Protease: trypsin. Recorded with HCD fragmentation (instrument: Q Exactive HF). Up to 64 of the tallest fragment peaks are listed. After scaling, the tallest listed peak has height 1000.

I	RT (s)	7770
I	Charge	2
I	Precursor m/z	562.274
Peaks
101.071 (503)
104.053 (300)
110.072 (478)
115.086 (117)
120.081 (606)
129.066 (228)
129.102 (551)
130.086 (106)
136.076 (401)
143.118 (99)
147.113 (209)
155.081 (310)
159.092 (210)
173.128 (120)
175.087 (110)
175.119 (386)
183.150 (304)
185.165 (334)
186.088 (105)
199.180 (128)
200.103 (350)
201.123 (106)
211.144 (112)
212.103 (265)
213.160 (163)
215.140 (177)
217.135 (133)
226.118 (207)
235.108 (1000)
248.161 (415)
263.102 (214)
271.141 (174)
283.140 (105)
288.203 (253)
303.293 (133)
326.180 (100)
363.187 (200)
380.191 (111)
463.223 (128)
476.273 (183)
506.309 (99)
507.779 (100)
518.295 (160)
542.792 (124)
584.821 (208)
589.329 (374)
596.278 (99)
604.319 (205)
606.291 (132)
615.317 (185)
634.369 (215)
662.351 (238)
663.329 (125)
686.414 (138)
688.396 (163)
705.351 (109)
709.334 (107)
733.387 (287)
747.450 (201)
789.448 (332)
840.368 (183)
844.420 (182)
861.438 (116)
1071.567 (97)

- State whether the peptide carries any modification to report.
  None to report.

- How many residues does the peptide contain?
  Residue count: 9.

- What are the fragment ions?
  147.11 = y1+ +K | 248.16 = y2+ +T | 363.19 = y3+ +D | 476.27 = y4+ +L | 662.35 = y5+ +W | 733.39 = y6+ +A | 861.44 = y7+ +Q | 263.10 = b2+ +DF | 129.10 = y1-H2O+ | 130.09 = y1-NH3+ | 844.42 = y7-NH3+ | 235.11 = a2+ | 101.07 = immonium Q | 120.08 = immonium F | 159.09 = immonium W

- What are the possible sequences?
  DFQAWLDTK
Probability: 0.99
Alternative assignments: none close

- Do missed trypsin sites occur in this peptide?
  Zero.

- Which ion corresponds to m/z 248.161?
  The peak at m/z 248.161 is y2+: the last 2 residues (TK), charge 1+.